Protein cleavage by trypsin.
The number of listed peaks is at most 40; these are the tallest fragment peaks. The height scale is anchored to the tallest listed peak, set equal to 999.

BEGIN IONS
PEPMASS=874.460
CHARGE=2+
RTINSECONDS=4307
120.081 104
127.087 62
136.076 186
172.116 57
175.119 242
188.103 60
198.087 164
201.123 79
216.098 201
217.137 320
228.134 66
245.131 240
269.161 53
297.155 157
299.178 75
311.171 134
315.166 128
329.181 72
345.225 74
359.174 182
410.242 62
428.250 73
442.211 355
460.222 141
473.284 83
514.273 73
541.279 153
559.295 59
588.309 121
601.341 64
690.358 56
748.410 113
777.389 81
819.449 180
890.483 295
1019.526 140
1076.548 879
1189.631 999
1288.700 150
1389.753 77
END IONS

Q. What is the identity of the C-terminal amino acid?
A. The residue is arginine (R).

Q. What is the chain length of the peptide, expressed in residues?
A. Residues: 16.

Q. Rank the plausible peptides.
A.
#1 MLNTVIGEAAFQQGLR (prob. 0.99)

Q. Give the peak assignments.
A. 175.119: y1, 345.225: y3, 473.284: y4, 601.341: y5, 748.410: y6, 819.449: y7, 890.483: y8, 1019.526: y9, 1076.548: y10, 1189.631: y11, 1288.700: y12, 1389.753: y13, 245.131: b2, 359.174: b3, 460.222: b4, 559.295: b5, 442.211: b4-H2O, 541.279: b5-H2O, 217.137: a2, 188.103: int NT-CO, 198.087: int NT-H2O, 201.123: int TV, 216.098: int NT, 228.134: int LN, 297.155: int NTV-H2O, 311.171: int LNT-H2O, 315.166: int NTV, 329.181: int LNT, 428.250: int LNTV, 120.081: imm(F)

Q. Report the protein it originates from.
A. Aminopeptidase (PTSG_02947, F2U3T3, Salpingoeca rosetta), residues 405 to 420.